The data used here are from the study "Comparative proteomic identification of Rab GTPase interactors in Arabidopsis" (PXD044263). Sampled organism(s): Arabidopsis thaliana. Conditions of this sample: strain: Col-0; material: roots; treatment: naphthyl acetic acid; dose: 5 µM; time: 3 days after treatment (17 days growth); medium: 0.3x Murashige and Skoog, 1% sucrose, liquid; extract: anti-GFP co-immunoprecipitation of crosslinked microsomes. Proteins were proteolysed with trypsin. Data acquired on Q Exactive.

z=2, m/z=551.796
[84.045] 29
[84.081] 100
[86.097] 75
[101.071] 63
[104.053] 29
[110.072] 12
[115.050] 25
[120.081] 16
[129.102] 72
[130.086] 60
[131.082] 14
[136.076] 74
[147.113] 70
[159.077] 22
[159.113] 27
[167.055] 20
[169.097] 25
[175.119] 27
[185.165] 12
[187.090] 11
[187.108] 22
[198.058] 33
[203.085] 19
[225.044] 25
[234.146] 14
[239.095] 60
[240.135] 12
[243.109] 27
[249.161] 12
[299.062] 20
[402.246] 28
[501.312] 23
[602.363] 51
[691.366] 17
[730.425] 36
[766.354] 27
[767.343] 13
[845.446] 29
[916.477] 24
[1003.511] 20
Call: VSADQTVINR
Chance of being right: 99%
Explained intensity: 38% | Bonds covered: 8 of 9 | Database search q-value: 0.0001 | Neutral mass: 1101.577 Da
Fragment assignments:
[84.045] 29 Imm-Q-NH3
[84.081] 100 ?
[86.097] 75 Imm-L/I
[101.071] 63 Imm-Q
[104.053] 29 ?
[110.072] 12 ?
[115.050] 25 ?
[120.081] 16 ?
[129.102] 72 ?
[130.086] 60 ?
[131.082] 14 ?
[136.076] 74 ?
[147.113] 70 ?
[159.077] 22 ?
[159.113] 27 a2+
[167.055] 20 ?
[169.097] 25 b2-H2O+
[175.119] 27 y1+
[185.165] 12 ?
[187.090] 11 ?
[187.108] 22 b2+
[198.058] 33 ?
[203.085] 19 ?
[225.044] 25 ?
[234.146] 14 ?
[239.095] 60 ?
[240.135] 12 b3-H2O+
[243.109] 27 ?
[249.161] 12 ?
[299.062] 20 ?
[402.246] 28 y3+
[501.312] 23 y4+
[602.363] 51 y5+
[691.366] 17 ?
[730.425] 36 y6+
[766.354] 27 ?
[767.343] 13 ?
[845.446] 29 y7+
[916.477] 24 y8+
[1003.511] 20 y9+